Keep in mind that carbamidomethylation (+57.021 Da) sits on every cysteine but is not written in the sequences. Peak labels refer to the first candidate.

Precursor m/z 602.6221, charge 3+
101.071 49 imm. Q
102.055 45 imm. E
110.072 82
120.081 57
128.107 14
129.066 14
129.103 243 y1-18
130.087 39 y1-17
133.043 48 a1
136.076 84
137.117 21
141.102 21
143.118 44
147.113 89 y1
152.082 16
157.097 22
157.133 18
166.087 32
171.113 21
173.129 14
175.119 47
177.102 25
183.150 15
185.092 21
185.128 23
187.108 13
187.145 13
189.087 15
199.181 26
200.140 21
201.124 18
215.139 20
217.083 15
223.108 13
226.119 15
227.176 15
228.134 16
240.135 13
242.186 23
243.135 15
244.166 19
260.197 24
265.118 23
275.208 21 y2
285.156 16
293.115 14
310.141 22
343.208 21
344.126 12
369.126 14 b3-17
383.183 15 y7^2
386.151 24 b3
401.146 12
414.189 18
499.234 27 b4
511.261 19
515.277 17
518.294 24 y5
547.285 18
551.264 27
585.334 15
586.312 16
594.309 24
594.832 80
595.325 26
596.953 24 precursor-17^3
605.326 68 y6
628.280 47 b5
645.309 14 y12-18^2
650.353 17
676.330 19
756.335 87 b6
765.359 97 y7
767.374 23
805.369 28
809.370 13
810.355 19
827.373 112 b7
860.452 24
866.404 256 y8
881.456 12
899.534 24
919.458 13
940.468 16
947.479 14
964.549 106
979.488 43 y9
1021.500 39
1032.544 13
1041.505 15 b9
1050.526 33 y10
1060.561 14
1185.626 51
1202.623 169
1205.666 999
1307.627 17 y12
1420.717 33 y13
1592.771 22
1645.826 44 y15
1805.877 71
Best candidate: CPQLEQAITCSGGEKK (0.99)
PTMs: only the fixed ones
Formula: C73H124N22O27S2
Monoisotopic mass: 1804.8448 Da
Explained intensity: 34%
Bond coverage: 12 of 15
Observed mass: 1804.844 Da
Residues the ladder does not order: P2-Q3, G12-E14

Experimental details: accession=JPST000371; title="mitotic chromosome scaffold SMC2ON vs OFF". Species: Gallus gallus. The sample: material: mitotic chromosome scaffold; silac mix: SMC2 on versus SMC2 off. The enzyme used for digestion was trypsin. Acquired on LTQ Orbitrap Velos.